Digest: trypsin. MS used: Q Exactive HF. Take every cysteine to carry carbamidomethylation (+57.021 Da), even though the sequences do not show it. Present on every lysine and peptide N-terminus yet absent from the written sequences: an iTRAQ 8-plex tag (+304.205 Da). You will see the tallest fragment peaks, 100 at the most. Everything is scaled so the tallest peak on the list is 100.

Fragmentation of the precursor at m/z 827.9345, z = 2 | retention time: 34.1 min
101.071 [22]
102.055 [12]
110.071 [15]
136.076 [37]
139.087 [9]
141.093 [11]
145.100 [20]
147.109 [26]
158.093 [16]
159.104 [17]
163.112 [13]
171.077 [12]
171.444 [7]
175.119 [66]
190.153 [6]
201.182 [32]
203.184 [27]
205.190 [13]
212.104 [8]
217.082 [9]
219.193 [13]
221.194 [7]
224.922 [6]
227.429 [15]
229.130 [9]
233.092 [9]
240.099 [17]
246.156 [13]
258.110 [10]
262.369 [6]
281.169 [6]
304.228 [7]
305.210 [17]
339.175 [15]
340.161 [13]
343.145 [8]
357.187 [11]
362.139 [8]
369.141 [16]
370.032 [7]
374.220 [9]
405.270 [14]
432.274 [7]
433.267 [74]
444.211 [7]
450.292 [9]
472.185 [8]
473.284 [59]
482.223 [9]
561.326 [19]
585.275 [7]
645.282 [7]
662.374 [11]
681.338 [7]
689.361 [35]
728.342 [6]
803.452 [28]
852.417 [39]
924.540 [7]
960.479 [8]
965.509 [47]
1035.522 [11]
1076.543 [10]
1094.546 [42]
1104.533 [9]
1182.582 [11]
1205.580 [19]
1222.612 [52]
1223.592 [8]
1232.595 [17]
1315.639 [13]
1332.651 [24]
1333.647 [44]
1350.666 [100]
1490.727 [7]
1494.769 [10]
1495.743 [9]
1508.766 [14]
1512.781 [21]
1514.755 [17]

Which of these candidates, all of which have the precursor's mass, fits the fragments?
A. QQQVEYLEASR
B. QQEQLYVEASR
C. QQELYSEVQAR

Answer: C
Matches (b and y ions) = 5 for A, 6 for B and 13 for C.

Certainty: high, 99%
Fragment assignments: 433.267 b1 | 175.119 y1 | 473.284 y4 | 1222.612 y10 | 965.509 y8 | 1094.546 y9 | 852.417 y7 | 136.076 Imm-Y | 689.361 y6 | 803.452 b4 | 101.071 Imm-Q | 561.326 b2 | 1205.580 y10-NH3 | 305.210 cleaved tag | 240.099 internal QE-H2O | 158.093 y1-NH3 | 405.270 a1 | 246.156 y2 | 102.055 Imm-E | 662.374 a3 | 1035.522 b6-H2O | 1182.582 b7 | 357.187 y3-NH3 | 258.110 internal QE | 1076.543 y9-H2O | 374.220 y3 | 229.130 y2-NH3 | 217.082 internal SE | 444.211 internal SEVQ